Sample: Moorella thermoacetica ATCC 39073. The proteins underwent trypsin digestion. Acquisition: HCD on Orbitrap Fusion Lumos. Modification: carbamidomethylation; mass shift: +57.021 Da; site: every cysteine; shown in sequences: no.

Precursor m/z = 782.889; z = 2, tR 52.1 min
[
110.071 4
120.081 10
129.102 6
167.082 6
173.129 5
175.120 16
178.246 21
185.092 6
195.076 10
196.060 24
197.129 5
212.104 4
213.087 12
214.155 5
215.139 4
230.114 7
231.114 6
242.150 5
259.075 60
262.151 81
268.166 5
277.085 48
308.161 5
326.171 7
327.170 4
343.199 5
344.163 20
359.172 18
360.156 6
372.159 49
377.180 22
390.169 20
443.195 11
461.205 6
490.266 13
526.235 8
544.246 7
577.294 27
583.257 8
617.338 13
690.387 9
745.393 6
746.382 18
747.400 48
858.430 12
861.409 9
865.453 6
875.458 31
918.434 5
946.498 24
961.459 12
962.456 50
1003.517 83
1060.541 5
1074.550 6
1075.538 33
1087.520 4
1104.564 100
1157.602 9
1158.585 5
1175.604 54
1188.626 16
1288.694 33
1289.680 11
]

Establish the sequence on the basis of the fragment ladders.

Given a precursor m/z of 782.889 and a charge of 2+, the neutral mass equals 1563.763 Da.

Here is the y series, read from the C-terminus and starting from water plus a proton (19.018):
y1 175.120: +156.102 = R
y2 262.151: +87.031 = S
y3 377.180: +115.029 = D
y4 490.266: +113.086 = L/I
y5 577.294: +87.028 = S
y7 747.400: +170.106 = a mass that would fit A + V, or G + L/I
y8 875.458: +128.058 = Q
y9 946.498: +71.040 = A
y10 1003.517: +57.019 = G
y11 1104.564: +101.047 = T
y12 1175.604: +71.040 = A
y13 1288.694: +113.090 = L/I
Subtracting the last y ion from MH+: 276.08 = a mass that would fit E + M(+15.99)

b series, reading in from the N-terminus, initial value a proton (1.007):
b2 277.085: +276.078 = a mass that would fit E + M(+15.99)
b3 390.169: +113.084 = L/I
b4 461.205: +71.036 = A

Sequence with mass gaps: [276.078 Da]LATGAQ[170.106 Da]SLDSR. L is written for L/I.

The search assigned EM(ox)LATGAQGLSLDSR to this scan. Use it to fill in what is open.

EM(ox) accounts for the 276.078 gap (calc. 276.078).
GL accounts for the 170.106 gap (calc. 170.106).
The whole peptide comes to 1563.756 Da, against 1563.763 measured.

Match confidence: near certain, 99%
Peak labels: y1 (175.120), y2 (262.151), y3 (377.180), y4 (490.266), y5 (577.294), y7 (747.400), y8 (875.458), y9 (946.498), y10 (1003.517), y11 (1104.564), y12 (1175.604), y13 (1288.694), b2 (277.085), b3 (390.169), b4 (461.205), y3-H2O (359.172), y8-NH3 (858.430), y12-H2O (1157.602), y12-NH3 (1158.585), b2-CH4SO (213.087), b2-H2O (259.075), b3-CH4SO (326.171), b3-H2O (372.159), b4-H2O (443.195), b5-H2O (544.246), ATG-H2O internal (212.104), ATG internal (230.114), LATG internal (343.199)